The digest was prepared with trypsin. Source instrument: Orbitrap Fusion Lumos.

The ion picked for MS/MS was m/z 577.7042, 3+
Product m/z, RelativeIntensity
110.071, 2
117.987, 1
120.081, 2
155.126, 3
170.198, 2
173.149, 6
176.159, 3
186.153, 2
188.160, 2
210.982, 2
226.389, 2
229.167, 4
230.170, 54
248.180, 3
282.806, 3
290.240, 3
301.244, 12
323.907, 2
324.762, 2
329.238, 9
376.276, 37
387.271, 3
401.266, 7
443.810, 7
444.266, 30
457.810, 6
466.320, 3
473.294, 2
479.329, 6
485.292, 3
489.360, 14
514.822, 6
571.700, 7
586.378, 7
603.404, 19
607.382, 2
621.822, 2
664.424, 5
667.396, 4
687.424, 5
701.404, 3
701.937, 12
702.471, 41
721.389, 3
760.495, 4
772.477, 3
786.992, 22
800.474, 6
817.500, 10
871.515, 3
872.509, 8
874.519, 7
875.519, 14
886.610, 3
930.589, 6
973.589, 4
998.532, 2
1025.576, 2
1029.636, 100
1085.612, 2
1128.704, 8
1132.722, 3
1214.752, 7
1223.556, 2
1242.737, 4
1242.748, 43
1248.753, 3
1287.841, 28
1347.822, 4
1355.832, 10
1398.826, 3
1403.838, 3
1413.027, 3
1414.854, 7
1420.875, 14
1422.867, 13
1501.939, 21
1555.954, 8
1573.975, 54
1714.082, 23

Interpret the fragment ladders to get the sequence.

The precursor has m/z 577.7042 and charge 3+, which gives a neutral mass of 1730.091 Da.

Reading from the C-terminal end, the y series starts at water plus a proton (19.018):
y1 376.276: +357.258 = K(+229.16)
y2 489.360: +113.084 = L/I
y3 603.404: +114.044 = N
y4 702.471: +99.067 = V
y5 817.500: +115.029 = D
y6 930.589: +113.089 = L/I
y7 1287.841: +357.252 = K(+229.16)
Subtracting the last y ion from MH+: 443.26 = a mass that would fit D + V, after taking off the terminal +229.16

b-ion series, N-terminus onward, starting at 1.007 (a proton):
b1 329.238: +328.231 = V with the terminal +229.16
b2 444.266: +115.028 = D
b(n) 1029.636: +585.370 = a gap, left open
b(n) 1128.704: +99.068 = V
b(n) 1242.748: +114.044 = N
b(n) 1355.832: +113.084 = L/I
Spacing between the final b ion and MH+ minus water: 357.26 = K(+229.16)

[+229.1629]-VDK[+229.1629]LDVNIK[+229.1629] is the matched peptide, and its calculated mass is 1730.091 Da. The steps do not tell L from I, so the letters chosen there are not shown by the ladders.

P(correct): 0.99
Peak assignments: 376.276 = y_1 | 489.360 = y_2 | 603.404 = y_3 | 702.471 = y_4 | 817.500 = y_5 | 930.589 = y_6 | 1287.841 = y_7 | 701.937 = y_8^2 | 329.238 = b_1 | 444.266 = b_2 | 401.266 = b_3^2 | 457.810 = b_4^2 | 1029.636 = b_5 | 1128.704 = b_6 | 1242.748 = b_7 | 1355.832 = b_8 | 586.378 = y_3-NH3 | 800.474 = y_5-NH3 | 301.244 = a_1 | 1214.752 = a_7 | 571.700 = p-H2O^3 | 473.294 = int. DK[+229.1629] | 701.404 = int. DK[+229.1629]LD | 230.170 = intact tag